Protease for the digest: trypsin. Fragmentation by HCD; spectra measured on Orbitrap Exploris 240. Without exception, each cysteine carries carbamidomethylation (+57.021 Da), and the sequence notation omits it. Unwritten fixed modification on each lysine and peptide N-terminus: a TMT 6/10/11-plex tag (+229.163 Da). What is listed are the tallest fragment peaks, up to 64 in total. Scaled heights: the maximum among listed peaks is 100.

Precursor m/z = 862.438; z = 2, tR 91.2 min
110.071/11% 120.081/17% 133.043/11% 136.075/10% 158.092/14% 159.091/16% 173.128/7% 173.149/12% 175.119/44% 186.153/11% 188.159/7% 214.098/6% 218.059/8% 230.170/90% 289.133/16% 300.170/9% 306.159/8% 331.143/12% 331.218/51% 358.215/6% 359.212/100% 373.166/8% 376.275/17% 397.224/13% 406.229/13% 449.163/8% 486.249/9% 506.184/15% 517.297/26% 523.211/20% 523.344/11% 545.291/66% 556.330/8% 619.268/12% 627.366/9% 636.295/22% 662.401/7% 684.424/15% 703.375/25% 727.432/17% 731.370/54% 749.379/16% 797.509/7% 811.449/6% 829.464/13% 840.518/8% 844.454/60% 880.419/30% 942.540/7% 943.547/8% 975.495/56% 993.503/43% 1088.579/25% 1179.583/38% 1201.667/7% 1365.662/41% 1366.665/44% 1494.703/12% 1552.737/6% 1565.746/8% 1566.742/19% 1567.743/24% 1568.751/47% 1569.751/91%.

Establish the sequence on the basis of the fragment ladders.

For the precursor at m/z 862.438 in charge state 2+, the neutral mass is 1722.861 Da.

The y-ion series, read from the C-terminus, with a start of 19.018 (water plus a proton):
y1 175.119: +156.101 = R
y2 306.159: +131.040 = M
y4 523.211: +217.052 = possibly C(+57.02) + G (order not shown)
y5 636.295: +113.084 = L/I
y6 749.379: +113.084 = L/I
y7 880.419: +131.040 = M
y8 993.503: +113.084 = L/I
y9 1179.583: +186.080 = W
y10 1365.662: +186.079 = W
Whole peptide (MH+) minus the last y ion: 358.21 = E with the terminal +229.16

b ions: N-terminus first, starting mass one proton (1.007):
b1 359.212: +358.205 = E with the terminal +229.16
b2 545.291: +186.079 = W
b3 731.370: +186.079 = W
b4 844.454: +113.084 = L/I
b5 975.495: +131.041 = M
b6 1088.579: +113.084 = L/I
b7 1201.667: +113.088 = L/I

So far the sequence reads EWWLMLL<gap 217.052>MR, with masses in place of the unread parts. Each L may be isoleucine.

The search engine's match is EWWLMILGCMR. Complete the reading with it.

Gap 217.052 -> GC[Carbamidomethyl] (217.052)
Peptide mass: 1722.861 Da (calculated).

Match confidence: confident, 99%
Annotated peaks: {"175.119": "y1", "306.159": "y2", "523.211": "y4", "636.295": "y5", "749.379": "y6", "880.419": "y7", "993.503": "y8", "1179.583": "y9", "1365.662": "y10", "359.212": "b1", "545.291": "b2", "731.370": "b3", "844.454": "b4", "975.495": "b5", "1088.579": "b6", "1201.667": "b7", "158.092": "y1-NH3", "289.133": "y2-NH3", "449.163": "y3-NH3", "506.184": "y4-NH3", "619.268": "y5-NH3", "331.218": "a1", "517.297": "a2", "703.375": "a3", "218.059": "internal GC", "300.170": "internal WL", "331.143": "internal LGC", "358.215": "internal LMI", "373.166": "internal WW", "486.249": "internal WWL", "133.043": "immonium C(cam)", "159.091": "immonium W", "230.170": "intact tag", "1366.665": "y10 M+1"}